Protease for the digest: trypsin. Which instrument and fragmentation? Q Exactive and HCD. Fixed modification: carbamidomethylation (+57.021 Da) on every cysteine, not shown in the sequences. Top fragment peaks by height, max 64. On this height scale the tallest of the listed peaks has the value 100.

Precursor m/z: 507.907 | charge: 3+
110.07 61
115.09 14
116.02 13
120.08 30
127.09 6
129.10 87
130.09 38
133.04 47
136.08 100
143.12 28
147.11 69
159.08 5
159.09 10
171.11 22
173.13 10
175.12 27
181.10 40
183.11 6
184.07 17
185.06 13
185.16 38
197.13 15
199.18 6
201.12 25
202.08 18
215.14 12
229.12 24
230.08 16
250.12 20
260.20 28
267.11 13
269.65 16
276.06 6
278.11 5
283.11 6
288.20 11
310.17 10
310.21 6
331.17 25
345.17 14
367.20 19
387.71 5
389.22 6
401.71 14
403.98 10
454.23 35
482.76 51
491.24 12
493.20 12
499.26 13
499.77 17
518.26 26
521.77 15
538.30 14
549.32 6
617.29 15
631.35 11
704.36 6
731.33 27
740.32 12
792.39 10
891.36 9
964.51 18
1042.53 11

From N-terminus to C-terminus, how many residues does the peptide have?
Length: 12 residues.

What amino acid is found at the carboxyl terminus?
It is lysine (K).

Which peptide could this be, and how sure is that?
M(ox)KLELCNYSGYK
Probability correct: 0.99

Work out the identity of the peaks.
[(147.11, "y1"), (310.17, "y2"), (367.20, "y3"), (454.23, "y4"), (617.29, "y5"), (731.33, "y6"), (891.36, "y7"), (389.22, "b3"), (518.26, "b4"), (631.35, "b5"), (129.10, "y1-H2O"), (130.09, "y1-NH3"), (133.04, "imm C(cam)"), (136.08, "imm Y")]

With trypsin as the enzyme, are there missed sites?
1 (after K2).

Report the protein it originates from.
Large ribosomal subunit protein eL24 (TRIADDRAFT_63955, B3RY96, Trichoplax adhaerens), residues 1 to 12.